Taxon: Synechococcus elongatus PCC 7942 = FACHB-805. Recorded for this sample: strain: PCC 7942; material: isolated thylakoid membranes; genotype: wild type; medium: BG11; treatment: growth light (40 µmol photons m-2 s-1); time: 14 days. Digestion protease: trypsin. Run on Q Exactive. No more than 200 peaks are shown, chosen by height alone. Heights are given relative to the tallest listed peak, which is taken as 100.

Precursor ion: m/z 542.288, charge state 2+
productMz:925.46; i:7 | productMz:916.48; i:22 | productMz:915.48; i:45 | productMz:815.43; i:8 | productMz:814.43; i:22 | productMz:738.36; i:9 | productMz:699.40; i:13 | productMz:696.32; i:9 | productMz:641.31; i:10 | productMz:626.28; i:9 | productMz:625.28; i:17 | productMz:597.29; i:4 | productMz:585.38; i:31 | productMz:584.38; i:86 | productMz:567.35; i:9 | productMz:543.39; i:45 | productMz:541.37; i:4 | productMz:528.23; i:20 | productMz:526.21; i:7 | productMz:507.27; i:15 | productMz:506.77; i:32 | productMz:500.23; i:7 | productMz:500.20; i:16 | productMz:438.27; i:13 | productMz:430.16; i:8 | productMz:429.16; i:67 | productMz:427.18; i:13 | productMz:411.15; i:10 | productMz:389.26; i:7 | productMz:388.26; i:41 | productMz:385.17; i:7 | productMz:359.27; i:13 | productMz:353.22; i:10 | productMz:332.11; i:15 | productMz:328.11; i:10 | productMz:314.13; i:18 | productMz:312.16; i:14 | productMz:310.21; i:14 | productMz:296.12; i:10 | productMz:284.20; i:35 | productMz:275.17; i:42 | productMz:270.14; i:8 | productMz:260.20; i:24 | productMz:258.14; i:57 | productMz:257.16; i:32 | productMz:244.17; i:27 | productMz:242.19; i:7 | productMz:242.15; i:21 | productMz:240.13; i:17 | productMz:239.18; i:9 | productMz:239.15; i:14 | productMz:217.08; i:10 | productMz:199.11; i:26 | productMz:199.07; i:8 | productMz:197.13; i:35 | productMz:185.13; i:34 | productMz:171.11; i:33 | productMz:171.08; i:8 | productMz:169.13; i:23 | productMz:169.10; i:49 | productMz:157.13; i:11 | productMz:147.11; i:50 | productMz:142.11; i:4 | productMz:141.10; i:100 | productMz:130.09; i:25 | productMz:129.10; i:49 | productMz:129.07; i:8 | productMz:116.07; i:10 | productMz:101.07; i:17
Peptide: APTDDPVIQK
Match confidence: 0.99
Elemental formula: C47H78N12O17
Monoisotopic mass: 1082.5608 Da
Explained intensity: 77%
Bonds covered: 8 of 9
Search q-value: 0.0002
Measured neutral mass: 1082.561 Da
Residues the ladder does not order: P6-V7
Fragment matches:
* 101.07 = immonium Q
* 129.10 = y(1)-H2O
* 130.09 = y(1)-NH3
* 141.10 = a(2)
* 142.11 = a(2)+i
* 147.11 = y(1)
* 169.10 = b(2)
* 169.13 = internal PV-CO
* 171.11 = internal PT-CO
* 197.13 = internal PV
* 199.07 = internal TD-H2O
* 199.11 = internal PT
* 217.08 = internal TD
* 242.15 = a(3)
* 257.16 = y(2)-H2O
* 258.14 = y(2)-NH3
* 270.14 = b(3)
* 275.17 = y(2)
* 296.12 = internal PTD-H2O
* 310.21 = internal PVI
* 312.16 = internal DPV
* 314.13 = internal PTD
* 328.11 = internal DDP
* 332.11 = internal TDD
* 385.17 = b(4)
* 388.26 = y(3)
* 389.26 = y(3)+i
* 427.18 = internal DDPV
* 429.16 = internal PTDD
* 430.16 = internal PTDD+i
* 438.27 = internal PVIQ
* 500.20 = b(5)
* 506.77 = y(9)^2
* 507.27 = y(9)^2+i
* 526.21 = internal PTDDP
* 567.35 = y(5)-NH3
* 584.38 = y(5)
* 585.38 = y(5)+i
* 625.28 = internal PTDDPV
* 626.28 = internal PTDDPV+i
* 696.32 = b(7)
* 699.40 = y(6)
* 814.43 = y(7)
* 815.43 = y(7)+i
* 915.48 = y(8)
* 916.48 = y(8)+i